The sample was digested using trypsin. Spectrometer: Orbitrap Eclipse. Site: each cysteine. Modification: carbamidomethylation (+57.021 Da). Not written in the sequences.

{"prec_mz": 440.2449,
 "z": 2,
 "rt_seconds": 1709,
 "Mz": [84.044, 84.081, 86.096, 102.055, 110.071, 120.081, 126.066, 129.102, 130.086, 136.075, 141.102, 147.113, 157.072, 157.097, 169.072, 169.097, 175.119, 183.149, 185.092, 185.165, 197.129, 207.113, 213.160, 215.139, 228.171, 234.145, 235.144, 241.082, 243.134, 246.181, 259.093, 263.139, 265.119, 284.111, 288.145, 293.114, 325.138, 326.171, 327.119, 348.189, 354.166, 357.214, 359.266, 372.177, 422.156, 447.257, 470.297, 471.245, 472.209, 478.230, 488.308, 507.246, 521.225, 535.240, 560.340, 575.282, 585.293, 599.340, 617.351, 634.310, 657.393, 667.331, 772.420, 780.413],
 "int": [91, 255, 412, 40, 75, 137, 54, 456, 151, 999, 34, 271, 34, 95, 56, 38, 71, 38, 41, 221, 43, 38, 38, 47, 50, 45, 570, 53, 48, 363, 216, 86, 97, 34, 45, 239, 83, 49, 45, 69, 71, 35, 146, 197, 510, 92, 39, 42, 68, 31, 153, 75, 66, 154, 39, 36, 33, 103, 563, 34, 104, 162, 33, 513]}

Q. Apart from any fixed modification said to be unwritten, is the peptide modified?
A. The answer is no.

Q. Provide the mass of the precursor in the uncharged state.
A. 878.475 Da, obtained as 2 × (m/z − 1.00728).

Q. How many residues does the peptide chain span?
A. It contains 7 residues.

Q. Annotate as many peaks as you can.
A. imm(E-H2O) = 84.044 | imm(K-NH3) = 84.081 | imm(L/I) = 86.096 | imm(E) = 102.055 | y1-H2O = 129.102 | y1-NH3 = 130.086 | imm(Y) = 136.075 | y1 = 147.113 | int IV-CO = 185.165 | int IV = 213.160 | int EI-CO = 215.139 | y2-H2O = 228.171 | a2 = 235.144 | int EE-H2O = 241.082 | int EI = 243.134 | y2 = 246.181 | int EE = 259.093 | b2 = 263.139 | int YE-CO = 265.119 | int YE = 293.114 | int EEI-H2O = 354.166 | y3 = 359.266 | int EEI = 372.177 | int YEE = 422.156 | y4-H2O = 470.297 | int EEIV = 471.245 | y4 = 488.308 | b4 = 521.225 | int YEEI = 535.240 | y5-H2O = 599.340 | y5 = 617.351 | b5 = 634.310 | y6 = 780.413

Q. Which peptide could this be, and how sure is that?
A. VYEEIVK
How sure: confident
Not ruled out: -

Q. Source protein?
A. Protein SLOW GREEN 1, chloroplastic (KIW84_061846, A0A9D5A7H0, Pisum sativum), residues 290 to 296.